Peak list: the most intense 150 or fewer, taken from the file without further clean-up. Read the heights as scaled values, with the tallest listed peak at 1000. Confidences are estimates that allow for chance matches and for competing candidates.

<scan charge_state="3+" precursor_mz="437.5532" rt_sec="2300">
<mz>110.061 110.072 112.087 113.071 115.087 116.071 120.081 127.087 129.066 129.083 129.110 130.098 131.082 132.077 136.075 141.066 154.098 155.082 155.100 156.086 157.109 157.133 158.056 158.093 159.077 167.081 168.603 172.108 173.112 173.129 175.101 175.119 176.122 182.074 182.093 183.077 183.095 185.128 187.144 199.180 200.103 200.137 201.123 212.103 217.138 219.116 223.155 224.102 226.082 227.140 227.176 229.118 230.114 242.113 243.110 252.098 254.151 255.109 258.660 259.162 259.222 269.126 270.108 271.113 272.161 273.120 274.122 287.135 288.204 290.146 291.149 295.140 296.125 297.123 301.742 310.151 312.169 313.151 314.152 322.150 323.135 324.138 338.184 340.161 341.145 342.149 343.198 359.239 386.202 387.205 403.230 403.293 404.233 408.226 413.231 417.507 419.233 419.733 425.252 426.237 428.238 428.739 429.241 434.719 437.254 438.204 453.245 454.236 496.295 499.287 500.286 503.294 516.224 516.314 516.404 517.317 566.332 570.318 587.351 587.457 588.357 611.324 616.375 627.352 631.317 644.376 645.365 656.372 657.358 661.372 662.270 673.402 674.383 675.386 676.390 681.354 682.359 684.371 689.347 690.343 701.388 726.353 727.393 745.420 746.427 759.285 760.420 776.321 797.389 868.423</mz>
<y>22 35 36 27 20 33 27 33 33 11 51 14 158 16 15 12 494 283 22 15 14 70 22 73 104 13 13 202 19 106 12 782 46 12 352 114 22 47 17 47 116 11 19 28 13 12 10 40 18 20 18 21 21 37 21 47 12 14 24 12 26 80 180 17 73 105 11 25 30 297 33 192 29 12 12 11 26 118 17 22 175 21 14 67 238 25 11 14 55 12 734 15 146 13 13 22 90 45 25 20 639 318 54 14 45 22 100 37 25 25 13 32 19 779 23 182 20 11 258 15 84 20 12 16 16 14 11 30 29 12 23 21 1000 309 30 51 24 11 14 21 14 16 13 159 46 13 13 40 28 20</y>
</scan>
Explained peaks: 175.119 [y1 +R]; 288.204 [y2 +L]; 359.239 [y3 +A]; 496.295 [y4 +H]; 611.324 [y5 +D]; 726.353 [y6 +D]; 797.389 [y7 +A]; 868.423 [y8 +A]; 434.719 [y8^2]; 201.123 [b2 +SL]; 157.109 [y1-H2O]; 158.093 [y1-NH3]; 173.129 [a2]; 110.072 [H immonium]; 112.087 [R-NH3 immonium]; 176.122 [y1+i]
Likeliest peptide: SLNQAADDHALR
P(correct): 90%
Formula: C53H87N19O20
Precursor mass error: +0.2 ppm
Matched intensity: 11%
Bonds covered: 9 of 11
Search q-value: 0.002
Observed mass: 1309.638 Da

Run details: The sample was prepared from Homo sapiens. Experimental condition: material: brain tissue, entorhinal cortex; clinical group: Alzheimer's disease (Braak stage III-IV); extract: NAS-d3 chemical acetylation, unenriched peptides (global proteome and acetylome). The digest was prepared with trypsin. The instrument in this experiment was Q Exactive HF; ions were fragmented by HCD.